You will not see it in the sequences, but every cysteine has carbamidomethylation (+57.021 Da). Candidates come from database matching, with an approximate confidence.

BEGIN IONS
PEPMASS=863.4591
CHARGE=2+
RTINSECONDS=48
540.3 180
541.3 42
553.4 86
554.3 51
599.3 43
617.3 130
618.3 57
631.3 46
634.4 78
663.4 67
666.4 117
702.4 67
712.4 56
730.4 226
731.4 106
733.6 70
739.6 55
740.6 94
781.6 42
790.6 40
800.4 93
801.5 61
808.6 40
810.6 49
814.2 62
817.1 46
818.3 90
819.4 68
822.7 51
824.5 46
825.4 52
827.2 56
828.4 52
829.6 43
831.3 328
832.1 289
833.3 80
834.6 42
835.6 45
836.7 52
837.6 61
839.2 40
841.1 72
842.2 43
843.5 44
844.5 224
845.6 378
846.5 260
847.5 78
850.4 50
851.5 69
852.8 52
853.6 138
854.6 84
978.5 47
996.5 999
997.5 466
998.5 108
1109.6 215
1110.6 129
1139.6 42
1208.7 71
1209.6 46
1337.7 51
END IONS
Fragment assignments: 663.4: y7; 800.4: y8 +H; 996.5: y10 +PV; 1109.6: y11 +I; 1208.7: y12 +V; 617.3: b6; 730.4: b7 +I; 978.5: y10-H2O; 599.3: b6-H2O; 712.4: b7-H2O; 702.4: a7; 618.3: b6 M+1; 731.4: b7 M+1; 801.5: y8 M+1; 997.5: y10 M+1; 1110.6: y11 M+1; 1209.6: y12 M+1
Suggested sequence: LM[Oxidation]GAEVIPVHSGSATLK, high
Modified residues: oxidation on M2
Error: -5.5 ppm
Backbone bonds with an ion: 5 of 16
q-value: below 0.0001
Order not shown by the fragments: L1-E5, P8-V9, S11-K17

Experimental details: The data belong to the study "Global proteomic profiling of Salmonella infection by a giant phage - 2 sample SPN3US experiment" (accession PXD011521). The proteins were cleaved with trypsin. Data were collected on LTQ Orbitrap Velos. Fragments were measured at unit resolution, so match them within 0.5 m/z.